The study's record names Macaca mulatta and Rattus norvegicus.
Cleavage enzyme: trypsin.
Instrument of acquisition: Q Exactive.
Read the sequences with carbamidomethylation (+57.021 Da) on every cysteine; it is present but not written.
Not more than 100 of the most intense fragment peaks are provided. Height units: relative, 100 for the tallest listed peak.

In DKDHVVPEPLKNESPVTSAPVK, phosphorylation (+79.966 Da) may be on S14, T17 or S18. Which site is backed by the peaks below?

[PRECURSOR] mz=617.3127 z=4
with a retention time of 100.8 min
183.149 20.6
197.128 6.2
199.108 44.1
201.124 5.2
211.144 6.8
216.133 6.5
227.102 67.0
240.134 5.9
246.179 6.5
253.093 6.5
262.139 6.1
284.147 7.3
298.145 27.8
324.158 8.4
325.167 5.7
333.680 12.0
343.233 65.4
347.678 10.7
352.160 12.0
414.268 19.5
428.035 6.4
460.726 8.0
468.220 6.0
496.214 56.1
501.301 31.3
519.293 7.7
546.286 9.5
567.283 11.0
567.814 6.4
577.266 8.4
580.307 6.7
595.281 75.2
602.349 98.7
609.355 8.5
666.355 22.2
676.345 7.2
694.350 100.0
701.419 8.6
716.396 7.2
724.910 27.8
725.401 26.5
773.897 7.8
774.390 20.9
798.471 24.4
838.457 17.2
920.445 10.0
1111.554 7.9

The evidence from y6 at 602.349, y7 at 701.419 and y8 at 798.471 fits S14 and not T17. Checked against y5 at 501.301, y6 at 602.349 and y8 at 798.471: S14 fits, no fit for S18. Assigned site S14: DKDHVVPEPLKNES(+79.97)PVTSAPVK.

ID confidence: 0.99
Identified fragments: 183.149 (int PL-CO); 197.128 (int VP); 201.124 (int VT); 211.144 (int PL); 216.133 (a2); 227.102 (b2-NH3); 246.179 (y2); 253.093 (int DH); 298.145 (b5 2+); 343.233 (y3); 347.678 (b6 2+); 352.160 (int DHV); 414.268 (y4); 460.726 (b8 2+); 468.220 (a4); 496.214 (b4); 501.301 (y5); 577.266 (b5-H2O); 595.281 (b5); 602.349 (y6); 666.355 (a6); 676.345 (b6-H2O); 694.350 (b6); 701.419 (y7); 724.910 (y14-H3PO4 2+); 773.897 (y14 2+); 798.471 (y8); 920.445 (b8)